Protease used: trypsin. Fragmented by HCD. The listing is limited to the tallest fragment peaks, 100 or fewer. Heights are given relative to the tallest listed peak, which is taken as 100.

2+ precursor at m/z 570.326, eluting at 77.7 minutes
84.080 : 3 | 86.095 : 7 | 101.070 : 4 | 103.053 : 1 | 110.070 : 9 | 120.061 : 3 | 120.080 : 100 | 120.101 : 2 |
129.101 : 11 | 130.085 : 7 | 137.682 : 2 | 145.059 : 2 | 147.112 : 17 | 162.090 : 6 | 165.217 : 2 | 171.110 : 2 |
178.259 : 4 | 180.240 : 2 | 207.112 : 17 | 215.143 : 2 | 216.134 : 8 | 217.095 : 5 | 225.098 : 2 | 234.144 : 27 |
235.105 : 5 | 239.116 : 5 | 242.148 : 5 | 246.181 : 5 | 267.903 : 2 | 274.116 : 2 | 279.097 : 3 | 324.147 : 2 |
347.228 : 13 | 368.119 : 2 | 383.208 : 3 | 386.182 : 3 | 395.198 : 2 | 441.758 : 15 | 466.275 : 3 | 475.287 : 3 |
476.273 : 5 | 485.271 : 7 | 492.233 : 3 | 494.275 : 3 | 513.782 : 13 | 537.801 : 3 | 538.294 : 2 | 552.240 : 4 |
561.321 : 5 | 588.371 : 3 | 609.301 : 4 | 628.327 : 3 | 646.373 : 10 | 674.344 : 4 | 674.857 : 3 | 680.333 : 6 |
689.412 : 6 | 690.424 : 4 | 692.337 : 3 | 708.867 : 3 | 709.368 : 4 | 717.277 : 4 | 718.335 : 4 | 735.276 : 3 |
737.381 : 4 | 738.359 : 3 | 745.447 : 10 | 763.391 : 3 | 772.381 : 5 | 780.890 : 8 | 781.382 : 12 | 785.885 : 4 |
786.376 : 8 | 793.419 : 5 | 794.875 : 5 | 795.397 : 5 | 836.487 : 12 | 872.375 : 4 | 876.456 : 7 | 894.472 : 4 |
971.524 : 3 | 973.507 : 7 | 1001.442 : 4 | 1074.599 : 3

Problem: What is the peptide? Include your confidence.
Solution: IGSHVDALTVK [0.99]

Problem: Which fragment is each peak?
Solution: {"imm K-NH3": 84.080, "imm L/I": 86.095, "imm H": 110.070, "y1-H2O": 129.101, "y1-NH3": 130.085, "y1": 147.112, "b2": 171.110, "y2": 246.181, "y3": 347.228, "b4": 395.198, "y8++": 441.758, "a5": 466.275, "y9-H2O++": 476.273, "y9++": 485.271, "b5": 494.275, "y10++": 513.782, "precursor-H2O++": 561.321, "b6": 609.301, "y6": 646.373, "b7": 680.333, "y7": 745.447, "b8": 793.419, "b9-H2O": 876.456, "b9": 894.472}